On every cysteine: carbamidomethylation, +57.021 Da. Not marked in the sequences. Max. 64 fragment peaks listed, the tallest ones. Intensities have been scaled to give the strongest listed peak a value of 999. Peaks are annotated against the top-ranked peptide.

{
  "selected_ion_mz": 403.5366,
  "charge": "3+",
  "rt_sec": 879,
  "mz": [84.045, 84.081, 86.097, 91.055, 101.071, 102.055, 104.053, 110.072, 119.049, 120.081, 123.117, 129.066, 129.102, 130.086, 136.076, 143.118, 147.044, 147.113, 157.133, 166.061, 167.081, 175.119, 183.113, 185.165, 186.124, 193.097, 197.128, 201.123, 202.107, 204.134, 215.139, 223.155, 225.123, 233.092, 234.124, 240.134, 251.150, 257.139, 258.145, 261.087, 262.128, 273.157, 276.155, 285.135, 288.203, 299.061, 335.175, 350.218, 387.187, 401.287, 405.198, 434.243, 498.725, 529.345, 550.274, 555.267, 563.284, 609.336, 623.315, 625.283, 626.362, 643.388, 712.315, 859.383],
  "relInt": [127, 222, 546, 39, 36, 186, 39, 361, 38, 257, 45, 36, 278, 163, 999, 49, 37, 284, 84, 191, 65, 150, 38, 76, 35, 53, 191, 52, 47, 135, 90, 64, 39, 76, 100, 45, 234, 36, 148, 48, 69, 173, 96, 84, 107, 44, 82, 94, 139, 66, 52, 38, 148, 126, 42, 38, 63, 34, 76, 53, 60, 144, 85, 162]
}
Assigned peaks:
| m/z | ion |
|---|---|
| 136.076 | imm(Y) |
| 86.097 | imm(L/I) |
| 110.072 | imm(H) |
| 147.113 | y1 |
| 129.102 | y1-H2O |
| 120.081 | imm(F) |
| 251.150 | IH internal |
| 84.081 | imm(K-NH3) |
| 102.055 | imm(E) |
| 130.086 | y1-NH3 |
| 859.383 | y7 |
| 258.145 | y2-H2O |
| 498.725 | y8 2+ |
| 387.187 | y3-H2O |
| 84.045 | imm(E-H2O) |
| 276.155 | y2 |
| 350.218 | b3 |
| 712.315 | y6 |
| 285.135 | HF internal |
| 185.165 | a2 |
| 223.155 | IH-CO internal |
| 625.283 | y5 |
| 405.198 | y3 |
| 555.267 | y9 2+ |
| 257.139 | HF-CO internal |
ID: VIHFSGYEEK
Certainty: 0.99
Modifications: none
Intensity explained: 63%
Bonds covered: 8 of 9
Measured neutral mass: 1207.588 Da
Stretches of unproven order: G6-Y7

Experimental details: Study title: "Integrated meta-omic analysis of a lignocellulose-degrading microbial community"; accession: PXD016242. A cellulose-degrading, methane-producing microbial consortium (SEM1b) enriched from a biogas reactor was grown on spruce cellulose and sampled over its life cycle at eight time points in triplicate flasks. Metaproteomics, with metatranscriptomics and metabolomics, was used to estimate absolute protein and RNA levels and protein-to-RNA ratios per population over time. Sample conditions: organism: SEM1b microbial consortium (Ruminiclostridium thermocellum, Coprothermobacter proteolyticus, Methanothermobacter thermautotrophicus and others); material: cells from culture; medium: spruce cellulose medium; time: 13 h. Protease used: trypsin. Peptides were fragmented with HCD and the spectra were recorded on Q Exactive.